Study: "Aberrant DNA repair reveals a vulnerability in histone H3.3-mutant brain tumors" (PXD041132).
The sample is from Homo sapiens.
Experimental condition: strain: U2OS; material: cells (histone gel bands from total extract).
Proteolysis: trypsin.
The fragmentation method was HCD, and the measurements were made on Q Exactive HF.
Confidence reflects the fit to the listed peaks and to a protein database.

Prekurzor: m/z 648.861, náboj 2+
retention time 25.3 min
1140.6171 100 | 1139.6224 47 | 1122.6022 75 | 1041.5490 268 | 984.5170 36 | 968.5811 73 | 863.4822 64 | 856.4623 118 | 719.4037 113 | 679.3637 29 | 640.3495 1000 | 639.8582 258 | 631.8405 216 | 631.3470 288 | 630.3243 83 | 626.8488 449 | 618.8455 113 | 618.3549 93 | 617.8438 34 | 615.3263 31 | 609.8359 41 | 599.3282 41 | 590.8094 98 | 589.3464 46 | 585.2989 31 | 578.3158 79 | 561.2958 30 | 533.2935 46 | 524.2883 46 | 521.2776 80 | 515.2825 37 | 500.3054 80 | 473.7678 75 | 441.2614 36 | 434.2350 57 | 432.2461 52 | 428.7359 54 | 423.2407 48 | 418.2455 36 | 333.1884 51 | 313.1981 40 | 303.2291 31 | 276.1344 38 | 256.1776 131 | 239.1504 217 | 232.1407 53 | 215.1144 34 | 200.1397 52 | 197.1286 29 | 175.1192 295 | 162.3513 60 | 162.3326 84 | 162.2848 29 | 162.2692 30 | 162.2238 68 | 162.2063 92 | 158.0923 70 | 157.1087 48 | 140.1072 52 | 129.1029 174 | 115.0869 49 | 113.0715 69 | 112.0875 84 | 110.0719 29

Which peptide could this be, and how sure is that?
1) VRGQHTK[+56.0262]TTGR | highly likely, 90%

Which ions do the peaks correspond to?
110.0719 is immonium H | 112.0875 is immonium R-NH3 | 157.1087 is y1-H2O | 158.0923 is y1-NH3 | 175.1192 is y1 | 215.1144 is y2-NH3 | 232.1407 is y2 | 239.1504 is b2-NH3 | 256.1776 is b2 | 313.1981 is b3 | 333.1884 is y3 | 428.7359 is y7++ | 432.2461 is b7++ | 434.2350 is y4 | 441.2614 is b4 | 473.7678 is b8-H2O++ | 521.2776 is y9++ | 524.2883 is b9-H2O++ | 533.2935 is b9++ | 561.2958 is b5-NH3 | 578.3158 is b5 | 590.8094 is y10-NH3++ | 599.3282 is y10++ | 618.3549 is y5 | 639.8582 is p-H2O++ | 640.3495 is p-NH3++ | 679.3637 is b6 | 719.4037 is y6 | 856.4623 is y7 | 863.4822 is b7 | 984.5170 is y8 | 1041.5490 is y9 | 1122.6022 is b10

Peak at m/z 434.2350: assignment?
Ion: y4. m/z: 434.2350. Corresponds to the last 4 residues (TTGR), charge 1+.

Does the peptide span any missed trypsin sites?
1, located after R2.

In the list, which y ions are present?
y1, y2, y3, y4, y5, y6, y7, y8, y9 and y10.